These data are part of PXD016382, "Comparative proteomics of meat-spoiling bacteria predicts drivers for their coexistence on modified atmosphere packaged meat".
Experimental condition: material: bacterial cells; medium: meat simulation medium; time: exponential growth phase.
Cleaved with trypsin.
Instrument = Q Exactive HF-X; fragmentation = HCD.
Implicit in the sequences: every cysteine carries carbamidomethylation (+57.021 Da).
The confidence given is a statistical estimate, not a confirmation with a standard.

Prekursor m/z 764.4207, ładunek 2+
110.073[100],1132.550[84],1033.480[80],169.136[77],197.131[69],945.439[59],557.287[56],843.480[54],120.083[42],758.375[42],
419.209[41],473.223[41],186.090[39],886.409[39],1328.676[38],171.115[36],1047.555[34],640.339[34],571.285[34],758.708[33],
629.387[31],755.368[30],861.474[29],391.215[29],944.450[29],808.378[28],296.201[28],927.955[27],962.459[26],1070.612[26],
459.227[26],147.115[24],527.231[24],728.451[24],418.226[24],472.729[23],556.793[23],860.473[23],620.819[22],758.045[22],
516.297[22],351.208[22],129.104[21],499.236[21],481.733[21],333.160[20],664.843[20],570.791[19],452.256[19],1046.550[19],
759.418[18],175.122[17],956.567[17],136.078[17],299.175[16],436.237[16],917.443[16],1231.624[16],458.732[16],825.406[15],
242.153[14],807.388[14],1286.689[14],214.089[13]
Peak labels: 175.122 -> y1 +R | 516.297 -> y4 +NQV | 629.387 -> y5 +L | 728.451 -> y6 +V | 843.480 -> y7 +D | 956.567 -> y8 +L | 1070.612 -> y9 +N | 1286.689 -> y11 +SE | 171.115 -> b2 +VA | 242.153 -> b3 +A
What it could be: {"VAASENLDVLNQVR": "90%"}
Theoretical neutral mass: 1526.8053 Da
Error: +14.1 ppm
Intensity explained: 13%
Neutral mass: 1526.827 Da
Probably co-isolated: QGIHPEYHPVVFMDSTTGFK (3+), giving 147.115 -> y1 | 186.090 -> b2 | 299.175 -> b3 | 351.208 -> y3 | 436.237 -> b4 | 452.256 -> y4 | 640.339 -> y6 | 755.368 -> y7 | 825.406 -> b7 | 886.409 -> y8 | 962.459 -> b8 | 1033.480 -> y9 | 1132.550 -> y10 | 1231.624 -> y11 | 1328.676 -> y12